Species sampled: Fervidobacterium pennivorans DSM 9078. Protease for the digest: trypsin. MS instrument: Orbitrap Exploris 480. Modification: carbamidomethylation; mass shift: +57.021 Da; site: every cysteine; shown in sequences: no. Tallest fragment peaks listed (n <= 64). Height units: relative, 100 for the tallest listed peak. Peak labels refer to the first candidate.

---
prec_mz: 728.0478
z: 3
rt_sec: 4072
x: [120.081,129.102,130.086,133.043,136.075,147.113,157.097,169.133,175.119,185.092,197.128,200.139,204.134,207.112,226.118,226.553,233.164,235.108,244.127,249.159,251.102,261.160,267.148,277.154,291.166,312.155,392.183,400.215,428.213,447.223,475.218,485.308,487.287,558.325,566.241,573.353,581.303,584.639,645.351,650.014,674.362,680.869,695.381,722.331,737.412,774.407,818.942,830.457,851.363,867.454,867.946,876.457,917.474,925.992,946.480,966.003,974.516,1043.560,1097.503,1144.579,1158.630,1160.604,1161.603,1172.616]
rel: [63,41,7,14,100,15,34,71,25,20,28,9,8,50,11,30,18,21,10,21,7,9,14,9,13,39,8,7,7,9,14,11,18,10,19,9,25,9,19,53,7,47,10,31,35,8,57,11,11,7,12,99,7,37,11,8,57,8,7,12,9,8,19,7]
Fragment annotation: 175.12 [y1 +R]; 917.47 [y7]; 1161.60 [y9 +PF]; 581.30 [y9^2]; 645.35 [y10^2 +K]; 680.87 [y11^2 +A]; 737.41 [y12^2 +L]; 818.94 [y13^2 +Y]; 876.46 [y14^2 +D]; 925.99 [y15^2 +V]; 974.52 [y16^2 +P]; 650.01 [y16^3]; 235.11 [b2 +YA]; 1144.58 [y9-17]; 867.45 [y14-18^2]; 867.95 [y14-17^2]; 966.00 [y16-17^2]; 207.11 [a2]; 169.13 [int PV-28]; 197.13 [int PV]; 200.14 [int AK]; 249.16 [int YL-28]; 277.15 [int YL]; 312.16 [int PVD]; 392.18 [int DYL]; 475.22 [int PVDY]; 120.08 [imm F]; 136.08 [imm Y]
Rank 1: YAPVDYLAKPFTQDELRR
Estimated probability: 99%
Mods: none
Molecular formula: C100H152N26O29
Precursor error: -0.1 ppm
Source protein: Response regulator with CheY-like receiver, AAA-type ATPase, and DNA-binding domains (Ferpe_1955, H9UER1)
Protein's organism: Fervidobacterium pennivorans
Observed mass: 2181.122 Da
Order taken from the database: Y1-A2, P10-F11, T12-R17
Probable co-eluting peptide: FLYLHGVIDNCEGVCCVK/3 at m/z 728.34, with 147.11 [y1]; 261.16 [b2]; 566.24 [y4]; 674.36 [b5]; 722.33 [y6]; 830.46 [b7]; 1172.62 [b10]